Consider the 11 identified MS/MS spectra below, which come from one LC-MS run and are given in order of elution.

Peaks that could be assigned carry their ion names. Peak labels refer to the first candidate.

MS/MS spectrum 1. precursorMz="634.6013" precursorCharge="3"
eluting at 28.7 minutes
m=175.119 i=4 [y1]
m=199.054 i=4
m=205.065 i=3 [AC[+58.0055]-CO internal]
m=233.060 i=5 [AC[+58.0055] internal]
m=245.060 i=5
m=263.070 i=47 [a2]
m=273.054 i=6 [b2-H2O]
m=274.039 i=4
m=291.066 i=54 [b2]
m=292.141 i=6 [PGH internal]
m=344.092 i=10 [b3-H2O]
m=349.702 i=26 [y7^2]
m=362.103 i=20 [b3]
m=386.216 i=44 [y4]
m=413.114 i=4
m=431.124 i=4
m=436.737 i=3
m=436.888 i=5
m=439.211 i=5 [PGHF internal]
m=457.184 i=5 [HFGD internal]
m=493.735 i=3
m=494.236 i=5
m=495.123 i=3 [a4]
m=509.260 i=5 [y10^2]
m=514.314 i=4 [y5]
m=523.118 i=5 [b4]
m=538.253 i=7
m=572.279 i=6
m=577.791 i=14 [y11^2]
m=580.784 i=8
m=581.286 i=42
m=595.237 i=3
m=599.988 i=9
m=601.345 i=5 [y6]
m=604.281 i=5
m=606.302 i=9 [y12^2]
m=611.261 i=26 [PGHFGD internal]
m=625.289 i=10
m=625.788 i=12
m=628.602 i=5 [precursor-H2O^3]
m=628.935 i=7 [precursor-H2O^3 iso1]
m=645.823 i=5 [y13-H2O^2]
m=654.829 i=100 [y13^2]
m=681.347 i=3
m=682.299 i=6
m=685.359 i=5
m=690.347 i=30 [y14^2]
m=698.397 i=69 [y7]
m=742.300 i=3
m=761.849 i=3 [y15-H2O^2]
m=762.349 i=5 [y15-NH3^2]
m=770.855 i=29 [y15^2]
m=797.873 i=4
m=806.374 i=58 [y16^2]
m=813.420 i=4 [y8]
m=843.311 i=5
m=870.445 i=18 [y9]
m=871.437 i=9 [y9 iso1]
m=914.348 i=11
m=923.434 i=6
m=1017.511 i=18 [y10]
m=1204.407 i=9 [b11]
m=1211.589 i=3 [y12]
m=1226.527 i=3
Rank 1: C[+58.0055]EAC[+58.0055]APGHFGDPSKPGGR
Confidence: 0.90
Also possible: none

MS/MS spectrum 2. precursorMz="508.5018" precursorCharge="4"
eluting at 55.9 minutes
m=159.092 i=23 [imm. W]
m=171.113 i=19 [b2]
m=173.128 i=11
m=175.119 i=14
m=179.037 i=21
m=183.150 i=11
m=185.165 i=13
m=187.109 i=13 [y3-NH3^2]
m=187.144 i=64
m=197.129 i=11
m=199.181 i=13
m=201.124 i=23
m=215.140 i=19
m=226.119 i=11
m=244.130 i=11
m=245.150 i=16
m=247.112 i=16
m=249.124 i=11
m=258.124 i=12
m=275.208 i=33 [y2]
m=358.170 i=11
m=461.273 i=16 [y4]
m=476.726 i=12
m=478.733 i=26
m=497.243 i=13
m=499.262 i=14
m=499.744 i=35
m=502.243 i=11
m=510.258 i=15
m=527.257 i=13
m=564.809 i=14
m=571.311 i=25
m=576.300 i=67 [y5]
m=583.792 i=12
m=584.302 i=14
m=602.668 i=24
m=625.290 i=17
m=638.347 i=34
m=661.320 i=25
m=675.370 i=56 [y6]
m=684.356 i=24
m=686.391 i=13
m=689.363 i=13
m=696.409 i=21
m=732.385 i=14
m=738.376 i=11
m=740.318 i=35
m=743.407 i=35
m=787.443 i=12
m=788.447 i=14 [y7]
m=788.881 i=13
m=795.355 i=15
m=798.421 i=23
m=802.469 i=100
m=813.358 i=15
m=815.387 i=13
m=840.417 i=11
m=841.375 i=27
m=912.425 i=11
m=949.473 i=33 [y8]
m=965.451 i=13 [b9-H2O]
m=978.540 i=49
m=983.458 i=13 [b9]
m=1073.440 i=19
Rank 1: VAWVSHDSTVC[+58.0055]LVDADKK
Confidence: 0.90
Also possible: none
Probable co-eluting peptide: KDVVELTDDTFDK (3+), giving b2 244.130, y4 510.258, b5 571.311, y5 625.290, y6 740.318

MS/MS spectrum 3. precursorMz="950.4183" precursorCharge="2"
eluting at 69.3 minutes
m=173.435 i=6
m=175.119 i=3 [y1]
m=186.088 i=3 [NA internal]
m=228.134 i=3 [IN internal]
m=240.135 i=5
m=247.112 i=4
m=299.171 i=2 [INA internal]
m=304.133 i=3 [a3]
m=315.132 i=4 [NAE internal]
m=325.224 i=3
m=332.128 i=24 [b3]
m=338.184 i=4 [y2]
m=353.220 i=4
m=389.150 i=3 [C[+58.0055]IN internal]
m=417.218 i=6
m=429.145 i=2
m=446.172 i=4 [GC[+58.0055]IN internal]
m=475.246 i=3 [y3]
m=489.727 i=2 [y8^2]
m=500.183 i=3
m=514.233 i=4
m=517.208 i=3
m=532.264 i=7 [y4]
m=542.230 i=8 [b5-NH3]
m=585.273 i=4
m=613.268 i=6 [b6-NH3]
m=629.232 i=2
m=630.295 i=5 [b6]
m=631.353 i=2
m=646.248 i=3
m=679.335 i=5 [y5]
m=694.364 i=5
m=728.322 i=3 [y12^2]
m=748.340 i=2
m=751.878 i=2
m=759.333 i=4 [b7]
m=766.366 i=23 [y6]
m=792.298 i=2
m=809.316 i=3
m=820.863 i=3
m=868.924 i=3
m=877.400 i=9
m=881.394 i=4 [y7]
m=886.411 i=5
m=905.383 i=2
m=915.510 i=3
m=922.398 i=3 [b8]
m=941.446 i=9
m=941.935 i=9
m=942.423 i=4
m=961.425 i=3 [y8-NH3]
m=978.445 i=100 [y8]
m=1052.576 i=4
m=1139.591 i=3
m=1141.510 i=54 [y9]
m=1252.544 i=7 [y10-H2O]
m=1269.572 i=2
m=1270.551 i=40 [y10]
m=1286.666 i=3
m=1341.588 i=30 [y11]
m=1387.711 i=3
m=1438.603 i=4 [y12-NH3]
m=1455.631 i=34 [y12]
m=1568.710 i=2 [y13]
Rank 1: LGC[+58.0055]INAEYPDSFGHYR
Confidence: 0.90
Also possible: none

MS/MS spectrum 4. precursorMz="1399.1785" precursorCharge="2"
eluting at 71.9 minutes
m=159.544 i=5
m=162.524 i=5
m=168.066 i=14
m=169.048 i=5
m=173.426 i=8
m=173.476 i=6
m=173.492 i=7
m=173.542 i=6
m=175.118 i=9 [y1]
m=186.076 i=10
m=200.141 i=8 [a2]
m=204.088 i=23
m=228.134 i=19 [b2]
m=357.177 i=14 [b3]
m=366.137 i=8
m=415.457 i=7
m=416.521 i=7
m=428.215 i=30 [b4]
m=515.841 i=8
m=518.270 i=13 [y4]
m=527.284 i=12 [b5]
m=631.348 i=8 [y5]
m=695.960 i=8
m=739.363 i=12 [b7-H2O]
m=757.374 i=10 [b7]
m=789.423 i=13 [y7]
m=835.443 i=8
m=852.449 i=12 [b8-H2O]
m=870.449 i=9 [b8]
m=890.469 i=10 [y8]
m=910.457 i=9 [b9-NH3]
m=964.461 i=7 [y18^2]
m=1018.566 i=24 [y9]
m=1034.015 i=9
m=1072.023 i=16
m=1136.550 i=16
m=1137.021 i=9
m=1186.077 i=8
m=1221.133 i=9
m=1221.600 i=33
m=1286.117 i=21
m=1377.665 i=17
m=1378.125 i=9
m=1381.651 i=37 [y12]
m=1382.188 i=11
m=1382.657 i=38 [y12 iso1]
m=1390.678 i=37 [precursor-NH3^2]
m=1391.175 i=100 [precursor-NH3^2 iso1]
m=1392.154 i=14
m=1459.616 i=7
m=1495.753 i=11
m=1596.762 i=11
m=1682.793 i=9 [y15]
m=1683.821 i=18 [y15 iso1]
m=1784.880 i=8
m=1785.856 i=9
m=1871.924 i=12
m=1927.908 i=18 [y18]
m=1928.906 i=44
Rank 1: NLEAVETLGSTSTIC[+58.0055]SDKTGTLTQNR
Confidence: 0.90
Also possible: none

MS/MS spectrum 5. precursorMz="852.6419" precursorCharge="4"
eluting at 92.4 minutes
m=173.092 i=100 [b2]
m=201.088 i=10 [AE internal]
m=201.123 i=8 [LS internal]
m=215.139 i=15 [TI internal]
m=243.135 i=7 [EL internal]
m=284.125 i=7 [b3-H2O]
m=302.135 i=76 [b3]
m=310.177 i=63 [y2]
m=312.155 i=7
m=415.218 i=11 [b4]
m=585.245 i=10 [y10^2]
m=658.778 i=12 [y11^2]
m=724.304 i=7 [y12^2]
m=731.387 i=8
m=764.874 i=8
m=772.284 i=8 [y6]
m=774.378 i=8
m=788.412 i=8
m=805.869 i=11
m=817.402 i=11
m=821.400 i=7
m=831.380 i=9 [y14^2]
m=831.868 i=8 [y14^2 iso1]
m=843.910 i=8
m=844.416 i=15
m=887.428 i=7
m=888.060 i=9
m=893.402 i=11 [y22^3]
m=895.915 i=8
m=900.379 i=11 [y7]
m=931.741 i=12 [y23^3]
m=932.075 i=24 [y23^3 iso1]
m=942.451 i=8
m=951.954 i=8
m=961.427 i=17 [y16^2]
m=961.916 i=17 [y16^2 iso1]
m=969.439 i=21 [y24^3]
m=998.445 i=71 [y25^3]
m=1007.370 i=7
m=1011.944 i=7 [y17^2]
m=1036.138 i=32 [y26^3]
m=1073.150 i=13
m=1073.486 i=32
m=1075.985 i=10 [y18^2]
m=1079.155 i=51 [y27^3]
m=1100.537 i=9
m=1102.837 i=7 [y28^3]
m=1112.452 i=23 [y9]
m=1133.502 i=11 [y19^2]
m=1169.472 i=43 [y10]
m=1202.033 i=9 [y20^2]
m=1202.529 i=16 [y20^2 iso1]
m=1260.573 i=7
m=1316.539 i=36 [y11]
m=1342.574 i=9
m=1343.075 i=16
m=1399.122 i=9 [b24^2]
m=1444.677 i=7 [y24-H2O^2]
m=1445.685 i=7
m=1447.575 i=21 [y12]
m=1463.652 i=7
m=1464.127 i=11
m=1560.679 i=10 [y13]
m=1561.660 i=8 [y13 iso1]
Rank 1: TAELSLDQFHDKTPYTIMFGPDKC[+58.0055]GEDYK
Confidence: 0.90
Also possible: none

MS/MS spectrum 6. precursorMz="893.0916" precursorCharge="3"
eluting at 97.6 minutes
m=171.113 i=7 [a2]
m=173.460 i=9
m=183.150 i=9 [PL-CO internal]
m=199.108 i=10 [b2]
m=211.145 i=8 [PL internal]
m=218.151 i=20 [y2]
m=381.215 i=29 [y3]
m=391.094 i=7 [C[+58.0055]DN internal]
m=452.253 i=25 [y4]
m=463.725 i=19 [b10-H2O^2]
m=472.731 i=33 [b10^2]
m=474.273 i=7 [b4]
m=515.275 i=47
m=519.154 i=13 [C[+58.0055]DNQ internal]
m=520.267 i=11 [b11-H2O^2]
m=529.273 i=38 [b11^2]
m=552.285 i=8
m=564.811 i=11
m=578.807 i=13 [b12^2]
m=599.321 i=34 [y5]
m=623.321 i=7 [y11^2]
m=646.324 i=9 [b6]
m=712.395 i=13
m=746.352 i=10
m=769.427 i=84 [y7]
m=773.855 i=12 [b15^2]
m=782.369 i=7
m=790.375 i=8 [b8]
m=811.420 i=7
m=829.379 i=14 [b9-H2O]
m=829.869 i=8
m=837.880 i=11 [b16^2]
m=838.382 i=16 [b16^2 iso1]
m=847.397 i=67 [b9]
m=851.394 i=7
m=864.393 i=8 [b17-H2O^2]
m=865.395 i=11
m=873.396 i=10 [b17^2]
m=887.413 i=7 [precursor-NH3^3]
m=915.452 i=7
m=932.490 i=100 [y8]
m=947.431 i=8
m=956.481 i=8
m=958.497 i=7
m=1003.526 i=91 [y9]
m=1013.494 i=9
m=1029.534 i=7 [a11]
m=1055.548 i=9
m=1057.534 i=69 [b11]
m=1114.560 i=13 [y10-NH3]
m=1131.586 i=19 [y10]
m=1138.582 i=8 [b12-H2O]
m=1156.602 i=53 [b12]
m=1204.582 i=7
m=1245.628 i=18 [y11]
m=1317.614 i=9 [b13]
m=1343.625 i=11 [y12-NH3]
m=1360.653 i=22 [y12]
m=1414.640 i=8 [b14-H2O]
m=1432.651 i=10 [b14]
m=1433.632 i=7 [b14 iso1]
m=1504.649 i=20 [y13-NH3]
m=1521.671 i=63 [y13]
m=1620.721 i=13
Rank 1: TPFKGDSGGPLVC[+58.0055]DNQAYGLFAYAK
Confidence: 0.90
Also possible: none

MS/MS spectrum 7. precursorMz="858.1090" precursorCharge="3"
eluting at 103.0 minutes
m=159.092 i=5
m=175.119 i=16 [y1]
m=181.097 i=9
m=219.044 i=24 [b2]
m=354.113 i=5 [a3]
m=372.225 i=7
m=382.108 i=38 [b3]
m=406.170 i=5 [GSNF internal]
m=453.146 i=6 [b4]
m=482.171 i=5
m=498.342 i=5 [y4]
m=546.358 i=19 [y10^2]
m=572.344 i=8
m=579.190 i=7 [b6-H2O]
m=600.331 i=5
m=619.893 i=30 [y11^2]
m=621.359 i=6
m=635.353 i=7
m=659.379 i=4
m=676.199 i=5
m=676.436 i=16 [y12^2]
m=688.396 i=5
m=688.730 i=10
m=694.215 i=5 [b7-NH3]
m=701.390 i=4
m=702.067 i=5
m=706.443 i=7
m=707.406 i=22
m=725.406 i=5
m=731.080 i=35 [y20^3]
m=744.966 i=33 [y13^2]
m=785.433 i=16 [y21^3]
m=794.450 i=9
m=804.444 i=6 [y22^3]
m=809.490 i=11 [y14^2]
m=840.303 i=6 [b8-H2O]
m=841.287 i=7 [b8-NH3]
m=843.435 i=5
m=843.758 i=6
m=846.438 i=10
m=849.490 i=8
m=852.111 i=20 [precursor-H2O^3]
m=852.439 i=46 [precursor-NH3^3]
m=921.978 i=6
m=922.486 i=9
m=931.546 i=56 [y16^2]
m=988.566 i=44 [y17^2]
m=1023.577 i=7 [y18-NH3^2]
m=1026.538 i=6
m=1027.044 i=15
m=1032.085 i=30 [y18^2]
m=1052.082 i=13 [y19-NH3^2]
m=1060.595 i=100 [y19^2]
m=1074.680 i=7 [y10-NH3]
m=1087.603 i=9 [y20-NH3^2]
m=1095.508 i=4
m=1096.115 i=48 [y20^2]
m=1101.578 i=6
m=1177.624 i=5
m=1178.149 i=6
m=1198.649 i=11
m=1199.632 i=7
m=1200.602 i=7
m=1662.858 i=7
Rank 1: C[+58.0055]GYAGSNFPEHIFPALVGRPIIR
Confidence: 0.90
Also possible: none

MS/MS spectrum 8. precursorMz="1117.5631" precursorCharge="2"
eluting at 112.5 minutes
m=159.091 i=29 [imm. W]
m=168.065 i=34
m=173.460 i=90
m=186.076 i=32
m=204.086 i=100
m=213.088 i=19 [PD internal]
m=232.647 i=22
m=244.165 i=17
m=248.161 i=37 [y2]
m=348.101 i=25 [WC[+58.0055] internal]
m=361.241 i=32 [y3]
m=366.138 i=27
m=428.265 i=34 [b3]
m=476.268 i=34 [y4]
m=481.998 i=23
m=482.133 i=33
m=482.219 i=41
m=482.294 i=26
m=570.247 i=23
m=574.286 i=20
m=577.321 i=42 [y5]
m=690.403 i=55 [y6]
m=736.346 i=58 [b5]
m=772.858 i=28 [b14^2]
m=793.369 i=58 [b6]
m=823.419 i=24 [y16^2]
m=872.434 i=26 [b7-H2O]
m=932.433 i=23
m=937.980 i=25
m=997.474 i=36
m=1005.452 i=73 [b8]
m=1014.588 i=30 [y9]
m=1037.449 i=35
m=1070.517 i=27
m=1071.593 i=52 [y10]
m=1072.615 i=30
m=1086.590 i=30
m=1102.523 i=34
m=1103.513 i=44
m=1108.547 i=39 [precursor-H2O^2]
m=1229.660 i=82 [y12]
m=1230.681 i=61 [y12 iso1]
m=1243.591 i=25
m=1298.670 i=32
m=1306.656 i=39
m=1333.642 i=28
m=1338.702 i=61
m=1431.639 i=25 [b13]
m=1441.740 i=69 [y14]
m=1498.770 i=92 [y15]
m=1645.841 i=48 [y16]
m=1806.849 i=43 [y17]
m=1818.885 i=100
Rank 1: KIWC[+58.0055]FGPDGTGPNILTDITK
Confidence: 0.90
Also possible: none

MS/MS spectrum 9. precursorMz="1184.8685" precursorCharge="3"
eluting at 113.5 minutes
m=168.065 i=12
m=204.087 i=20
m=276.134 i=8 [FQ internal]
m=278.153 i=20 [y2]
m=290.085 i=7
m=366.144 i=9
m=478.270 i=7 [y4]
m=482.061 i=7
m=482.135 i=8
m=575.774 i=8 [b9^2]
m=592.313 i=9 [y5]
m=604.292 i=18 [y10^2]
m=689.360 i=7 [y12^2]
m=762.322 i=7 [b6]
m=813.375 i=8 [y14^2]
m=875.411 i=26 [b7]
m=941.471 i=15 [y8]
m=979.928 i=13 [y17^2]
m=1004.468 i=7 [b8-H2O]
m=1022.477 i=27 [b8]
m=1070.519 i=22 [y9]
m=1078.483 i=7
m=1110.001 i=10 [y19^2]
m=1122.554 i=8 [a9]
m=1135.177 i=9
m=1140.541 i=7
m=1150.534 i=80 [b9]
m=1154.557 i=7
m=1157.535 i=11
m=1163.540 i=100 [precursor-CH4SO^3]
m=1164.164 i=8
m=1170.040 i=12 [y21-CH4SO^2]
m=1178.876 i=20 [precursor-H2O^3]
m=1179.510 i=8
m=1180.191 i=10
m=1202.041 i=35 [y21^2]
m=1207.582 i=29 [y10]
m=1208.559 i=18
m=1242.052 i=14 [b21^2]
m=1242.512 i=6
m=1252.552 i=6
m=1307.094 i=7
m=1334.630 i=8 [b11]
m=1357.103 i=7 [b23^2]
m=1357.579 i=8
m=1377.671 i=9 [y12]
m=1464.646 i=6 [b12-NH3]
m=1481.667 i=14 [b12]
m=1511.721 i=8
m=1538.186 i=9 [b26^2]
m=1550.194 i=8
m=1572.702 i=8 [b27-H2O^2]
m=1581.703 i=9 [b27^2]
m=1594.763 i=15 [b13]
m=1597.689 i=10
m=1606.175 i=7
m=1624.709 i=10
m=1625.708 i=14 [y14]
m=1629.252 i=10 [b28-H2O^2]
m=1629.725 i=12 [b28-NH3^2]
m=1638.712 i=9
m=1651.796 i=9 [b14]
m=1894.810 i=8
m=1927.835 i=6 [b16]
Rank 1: FRC[+58.0055]PEALFQPSFLGM[+15.9949]ESC[+58.0055]GIHETTFNSIMK
Confidence: 0.90
Also possible: none

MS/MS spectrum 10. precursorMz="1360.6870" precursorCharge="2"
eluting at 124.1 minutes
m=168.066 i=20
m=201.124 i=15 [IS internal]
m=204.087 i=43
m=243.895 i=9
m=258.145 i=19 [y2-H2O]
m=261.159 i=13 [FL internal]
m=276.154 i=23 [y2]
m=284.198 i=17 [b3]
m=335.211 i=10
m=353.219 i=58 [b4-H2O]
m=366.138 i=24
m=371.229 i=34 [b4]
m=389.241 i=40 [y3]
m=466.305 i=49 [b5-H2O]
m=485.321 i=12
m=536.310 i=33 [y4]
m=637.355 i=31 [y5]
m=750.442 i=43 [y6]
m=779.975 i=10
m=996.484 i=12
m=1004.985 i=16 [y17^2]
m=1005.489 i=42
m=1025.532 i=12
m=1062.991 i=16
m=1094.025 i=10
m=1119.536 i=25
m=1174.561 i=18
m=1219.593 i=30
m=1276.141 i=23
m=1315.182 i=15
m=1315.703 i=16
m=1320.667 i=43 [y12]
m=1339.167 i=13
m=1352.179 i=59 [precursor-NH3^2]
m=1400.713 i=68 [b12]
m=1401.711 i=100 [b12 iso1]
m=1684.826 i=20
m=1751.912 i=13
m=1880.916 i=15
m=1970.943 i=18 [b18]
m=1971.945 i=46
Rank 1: GIISILDEEC[+58.0055]LRPGEATDLTFLEK
Confidence: 0.90
Also possible: none

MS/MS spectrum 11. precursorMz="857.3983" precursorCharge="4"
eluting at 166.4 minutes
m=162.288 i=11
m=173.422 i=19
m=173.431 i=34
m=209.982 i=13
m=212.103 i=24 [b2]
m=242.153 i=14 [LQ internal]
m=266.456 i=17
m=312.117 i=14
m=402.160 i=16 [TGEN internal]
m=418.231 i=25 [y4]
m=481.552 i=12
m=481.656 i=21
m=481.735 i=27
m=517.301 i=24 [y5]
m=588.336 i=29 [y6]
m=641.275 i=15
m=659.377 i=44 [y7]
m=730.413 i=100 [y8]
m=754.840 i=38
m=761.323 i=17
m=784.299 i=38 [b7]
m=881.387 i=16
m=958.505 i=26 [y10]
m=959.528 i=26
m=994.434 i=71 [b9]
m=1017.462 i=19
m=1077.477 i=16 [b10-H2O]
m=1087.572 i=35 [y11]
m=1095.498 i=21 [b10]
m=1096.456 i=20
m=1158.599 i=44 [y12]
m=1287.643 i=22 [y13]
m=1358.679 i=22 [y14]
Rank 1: NPAPC[+58.0055]QDPITGENLASC[+58.0055]LQAEAEDIAAAVEAAK
Confidence: 0.90
Also possible: none

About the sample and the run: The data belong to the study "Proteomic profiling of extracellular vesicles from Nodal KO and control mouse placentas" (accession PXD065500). Origin (species): Mus musculus. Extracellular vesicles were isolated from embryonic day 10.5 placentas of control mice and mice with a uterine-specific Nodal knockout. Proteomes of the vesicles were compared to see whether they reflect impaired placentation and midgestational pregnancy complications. EVs from digested placenta isolated by size exclusion chromatography; proteins stacked in SDS-PAGE gel band, reduced, alkylated, trypsin digested; nanoLC EASY-Spray C18, 3 h gradient, Orbitrap Fusion, HCD. Conditions of this sample: material: placental extracellular vesicles; time: embryonic day 10.5; extract: size exclusion chromatography EVs, gel band. Proteolysis was carried out with trypsin. The instrument in this experiment was Orbitrap Fusion.